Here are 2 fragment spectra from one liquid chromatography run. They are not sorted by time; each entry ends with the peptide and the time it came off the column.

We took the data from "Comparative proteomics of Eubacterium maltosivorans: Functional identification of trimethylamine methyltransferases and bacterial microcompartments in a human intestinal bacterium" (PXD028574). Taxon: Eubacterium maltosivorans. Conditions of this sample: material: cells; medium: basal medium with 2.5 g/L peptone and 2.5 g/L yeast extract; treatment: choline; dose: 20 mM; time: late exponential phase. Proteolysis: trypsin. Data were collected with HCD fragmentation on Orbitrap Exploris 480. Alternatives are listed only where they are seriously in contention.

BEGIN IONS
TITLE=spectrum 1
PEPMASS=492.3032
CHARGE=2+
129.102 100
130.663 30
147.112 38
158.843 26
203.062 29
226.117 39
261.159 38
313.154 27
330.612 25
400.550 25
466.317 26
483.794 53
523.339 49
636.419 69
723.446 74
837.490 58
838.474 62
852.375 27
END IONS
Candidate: RVPLGLSNK
Confidence in the match: almost certain, 99%
Other contenders: none
Peak identities: 129.102 y1-H2O; 723.446 b7; 636.419 b6; 837.490 b8; 483.794 parent-NH3++; 523.339 b5; 147.112 y1; 261.159 y2; 466.317 b4
Eluted at 15.5 min

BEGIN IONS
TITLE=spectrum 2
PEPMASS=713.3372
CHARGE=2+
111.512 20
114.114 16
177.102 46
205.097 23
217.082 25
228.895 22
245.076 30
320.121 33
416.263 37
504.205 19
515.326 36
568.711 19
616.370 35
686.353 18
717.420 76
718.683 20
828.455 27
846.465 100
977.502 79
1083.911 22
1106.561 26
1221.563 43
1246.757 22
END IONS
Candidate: GFDEMETTVGIAR
Confidence in the match: almost certain, 99%
Other contenders: none
Peak identities: 846.465 y8; 977.502 y9; 717.420 y7; 177.102 a2; 1221.563 y11; 416.263 y4; 515.326 y5; 616.370 y6; 320.121 b3; 245.076 int DE; 828.455 y8-H2O; 1106.561 y10; 217.082 int DE-CO; 205.097 b2
Eluted at 25.9 min